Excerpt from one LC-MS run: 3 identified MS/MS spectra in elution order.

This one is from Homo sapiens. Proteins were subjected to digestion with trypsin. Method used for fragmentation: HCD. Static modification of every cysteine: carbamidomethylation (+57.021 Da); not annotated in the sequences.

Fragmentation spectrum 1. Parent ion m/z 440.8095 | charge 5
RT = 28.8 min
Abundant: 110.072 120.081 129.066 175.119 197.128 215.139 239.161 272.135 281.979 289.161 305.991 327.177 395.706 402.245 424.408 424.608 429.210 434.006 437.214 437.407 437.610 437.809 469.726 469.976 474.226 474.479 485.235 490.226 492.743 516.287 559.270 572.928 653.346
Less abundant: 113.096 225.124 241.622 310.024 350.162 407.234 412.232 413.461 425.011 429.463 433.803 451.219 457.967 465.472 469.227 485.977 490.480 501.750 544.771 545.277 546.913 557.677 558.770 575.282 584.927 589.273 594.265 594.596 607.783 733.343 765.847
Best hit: EIEDRKTDFEM(ox)HHNINR
Probability: 0.90
Assigned peaks:
| m/z | ion |
|---|---|
| 110.07 | immonium H |
| 120.08 | immonium F |
| 175.12 | y1 |
| 215.14 | a2 |
| 225.12 | b2-18 |
| 272.14 | y2-17 |
| 289.16 | y2 |
| 327.18 | y5(2+) |
| 395.71 | y6(2+) |
| 402.25 | y3 |
| 437.41 | precursor-17(5+) |
| 437.61 | precursor-17(5+) iso1 |
| 437.81 | precursor-17(5+) iso2 |
| 469.23 | y7(2+) |
| 485.24 | b8-18(2+) |
| 516.29 | y4 |
| 558.77 | b9-18(2+) |
| 559.27 | b9-18(2+) iso1 |
| 653.35 | y5 |

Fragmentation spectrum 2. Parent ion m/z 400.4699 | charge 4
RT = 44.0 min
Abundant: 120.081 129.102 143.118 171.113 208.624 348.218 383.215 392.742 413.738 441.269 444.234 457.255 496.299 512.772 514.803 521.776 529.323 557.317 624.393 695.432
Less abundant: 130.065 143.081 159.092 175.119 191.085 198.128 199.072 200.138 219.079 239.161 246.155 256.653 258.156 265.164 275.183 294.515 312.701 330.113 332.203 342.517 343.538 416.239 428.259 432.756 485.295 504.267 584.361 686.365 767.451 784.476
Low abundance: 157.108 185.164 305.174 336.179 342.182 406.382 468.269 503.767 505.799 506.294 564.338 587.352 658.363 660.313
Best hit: RTWLESMAKIHAR
Probability: 0.99
Assigned peaks:
| m/z | ion |
|---|---|
| 157.11 | y1-18 |
| 159.09 | immonium W |
| 175.12 | y1 |
| 191.09 | int(SM-28) |
| 200.14 | int(AK) |
| 219.08 | int(SM) |
| 246.16 | y2 |
| 258.16 | b2 |
| 305.17 | y8(3+) |
| 312.70 | y5(2+) |
| 336.18 | y11(4+) |
| 348.22 | y6(2+) |
| 383.22 | y3 |
| 413.74 | y7(2+) |
| 416.24 | a3 |
| 444.23 | b3 |
| 457.26 | y8(2+) |
| 496.30 | y4 |
| 512.77 | y9-18(2+) |
| 521.78 | y9(2+) |
| 529.32 | a4 |
| 557.32 | b4 |
| 624.39 | y5 |
| 658.36 | a5 |
| 686.37 | b5 |
| 695.43 | y6 |

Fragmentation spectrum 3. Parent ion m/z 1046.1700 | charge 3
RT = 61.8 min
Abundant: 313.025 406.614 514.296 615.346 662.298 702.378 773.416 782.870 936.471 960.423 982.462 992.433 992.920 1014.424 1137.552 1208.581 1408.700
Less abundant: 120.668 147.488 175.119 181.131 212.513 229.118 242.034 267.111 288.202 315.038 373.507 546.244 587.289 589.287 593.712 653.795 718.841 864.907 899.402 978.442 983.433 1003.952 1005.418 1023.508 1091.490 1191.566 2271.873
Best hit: EHEKDPEMLVDLQYSLANSYASTPELR isolated at M+1
Probability: 0.90
Assigned peaks:
| m/z | ion |
|---|---|
| 175.12 | y1 |
| 229.12 | int(DL) |
| 267.11 | b2 |
| 288.20 | y2 |
| 514.30 | y4 |
| 546.24 | b9-18(2+) |
| 615.35 | y5 |
| 662.30 | b11(2+) |
| 702.38 | y6 |
| 718.84 | b12(2+) |
| 773.42 | y7 |
| 782.87 | b13(2+) |
| 899.40 | b15-17(2+) |
| 936.47 | y8 |
| 1023.51 | y9 |
| 1091.49 | b9-18 |
| 1137.55 | y10 |
| 1191.57 | y11-17 |
| 1408.70 | y13 |